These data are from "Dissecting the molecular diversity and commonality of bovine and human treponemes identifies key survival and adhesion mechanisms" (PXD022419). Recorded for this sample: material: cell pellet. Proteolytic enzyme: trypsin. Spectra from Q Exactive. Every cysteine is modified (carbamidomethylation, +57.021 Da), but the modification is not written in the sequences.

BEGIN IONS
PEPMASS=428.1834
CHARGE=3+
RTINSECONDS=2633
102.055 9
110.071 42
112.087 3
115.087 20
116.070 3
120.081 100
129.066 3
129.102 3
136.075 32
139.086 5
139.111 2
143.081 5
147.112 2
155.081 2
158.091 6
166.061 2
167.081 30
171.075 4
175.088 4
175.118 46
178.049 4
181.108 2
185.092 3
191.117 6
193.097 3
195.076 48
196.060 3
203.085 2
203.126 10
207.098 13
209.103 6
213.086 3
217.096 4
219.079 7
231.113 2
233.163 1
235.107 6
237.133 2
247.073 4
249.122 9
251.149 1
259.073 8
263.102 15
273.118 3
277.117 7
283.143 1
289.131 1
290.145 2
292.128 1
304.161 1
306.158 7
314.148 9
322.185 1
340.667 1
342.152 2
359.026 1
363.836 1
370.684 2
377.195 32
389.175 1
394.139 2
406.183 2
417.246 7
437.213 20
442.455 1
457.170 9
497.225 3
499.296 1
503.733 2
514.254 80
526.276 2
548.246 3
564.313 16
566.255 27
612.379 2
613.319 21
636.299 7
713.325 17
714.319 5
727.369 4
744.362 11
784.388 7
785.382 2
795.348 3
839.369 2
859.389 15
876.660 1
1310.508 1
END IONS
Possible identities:
1) EM[Oxidation]FDMVHAMR	99%
Chemical formula: C53H83N15O16S3
Theoretical neutral mass: 1281.5304 Da
Mass error: -1.6 ppm
Matched intensity: 53%
Backbone bonds with an ion: 8 of 9
From protein: Fructose-bisphosphate aldolase class 1 (fda, A0AA87NQC8)
Residues whose order the peaks leave open: E1-M2
Annotation: 175.118 is y1; 306.158 is y2; 377.195 is y3; 514.254 is y4; 613.319 is y5; 744.362 is y6; 859.389 is y7; 503.733 is y8(2+); 158.091 is y1-NH3; 289.131 is y2-NH3; 497.225 is y4-NH3; 213.086 is b2-CH4SO; 259.073 is b2-H2O; 102.055 is a1; 175.088 is int AM-CO; 181.108 is int HA-CO; 203.085 is int AM; 209.103 is int HA; 219.079 is int DM-CO; 235.107 is int FD-CO; 237.133 is int VH; 247.073 is int DM; 263.102 is int FD; 394.139 is int FDM; 110.071 is immonium H; 112.087 is immonium R-NH3; 120.081 is immonium F